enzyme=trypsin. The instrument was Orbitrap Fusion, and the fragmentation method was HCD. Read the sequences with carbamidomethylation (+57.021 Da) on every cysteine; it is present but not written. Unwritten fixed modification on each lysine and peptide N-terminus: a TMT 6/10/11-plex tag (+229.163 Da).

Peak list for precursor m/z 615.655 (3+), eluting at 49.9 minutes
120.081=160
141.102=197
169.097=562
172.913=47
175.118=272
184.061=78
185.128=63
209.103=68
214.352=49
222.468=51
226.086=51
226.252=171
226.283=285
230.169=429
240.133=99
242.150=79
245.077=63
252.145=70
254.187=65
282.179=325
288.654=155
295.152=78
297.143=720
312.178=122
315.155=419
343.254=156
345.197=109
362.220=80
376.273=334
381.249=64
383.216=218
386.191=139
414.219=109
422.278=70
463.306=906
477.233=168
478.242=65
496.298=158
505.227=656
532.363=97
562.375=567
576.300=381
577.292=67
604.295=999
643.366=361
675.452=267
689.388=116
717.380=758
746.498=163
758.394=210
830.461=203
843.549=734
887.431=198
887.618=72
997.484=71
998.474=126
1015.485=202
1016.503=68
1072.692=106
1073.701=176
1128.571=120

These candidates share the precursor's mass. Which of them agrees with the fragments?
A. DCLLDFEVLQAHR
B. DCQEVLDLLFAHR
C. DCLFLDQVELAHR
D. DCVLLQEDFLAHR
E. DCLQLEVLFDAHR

(D)
Counting the matched b and y ions gives 6 for A, 6 for B, 6 for C, 14 for D and 6 for E.

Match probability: 0.99
Marked peaks:
  175.118 y1 +R
  312.178 y2 +H
  383.216 y3 +A
  496.298 y4 +L
  643.366 y5 +F
  758.394 y6 +D
  887.431 y7 +E
  1015.485 y8 +Q
  1128.571 y9 +L
  345.197 b1 +D
  505.227 b2 +C
  604.295 b3 +V
  717.380 b4 +L
  830.461 b5 +L
  295.152 y2-17
  997.484 y8-18
  998.474 y8-17
  477.233 a2
  576.300 a3
  689.388 a4
  120.081 imm. F
  230.169 whole tag